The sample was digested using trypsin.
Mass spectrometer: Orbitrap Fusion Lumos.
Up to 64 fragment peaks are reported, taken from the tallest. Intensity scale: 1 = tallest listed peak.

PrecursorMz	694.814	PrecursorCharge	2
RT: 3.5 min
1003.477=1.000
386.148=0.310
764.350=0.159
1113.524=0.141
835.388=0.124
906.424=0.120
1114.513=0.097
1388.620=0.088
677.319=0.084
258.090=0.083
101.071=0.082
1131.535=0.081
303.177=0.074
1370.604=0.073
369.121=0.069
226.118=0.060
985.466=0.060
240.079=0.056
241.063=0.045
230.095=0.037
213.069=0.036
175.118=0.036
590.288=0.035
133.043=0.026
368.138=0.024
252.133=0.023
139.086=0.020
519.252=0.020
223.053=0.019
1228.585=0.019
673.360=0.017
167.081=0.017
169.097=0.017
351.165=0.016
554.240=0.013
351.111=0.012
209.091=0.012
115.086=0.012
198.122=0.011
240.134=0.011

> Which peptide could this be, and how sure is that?
C(cam)PQPAASSASEQR
Estimated confidence: 0.99

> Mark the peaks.
101.071 imm. Q; 133.043 a1; 169.097 internal PA; 175.118 y1; 198.122 internal PQ-28; 226.118 internal PQ; 230.095 a2; 240.079 b2-18; 240.134 internal PAA; 258.090 b2; 303.177 y2; 368.138 b3-18; 369.121 b3-17; 386.148 b3; 519.252 y4; 554.240 b5; 590.288 y5; 677.319 y6; 764.350 y7; 835.388 y8; 906.424 y9; 985.466 y10-18; 1003.477 y10; 1113.524 y11-18; 1114.513 y11-17; 1131.535 y11; 1228.585 y12; 1388.620 p

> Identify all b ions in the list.
b2, b3 and b5.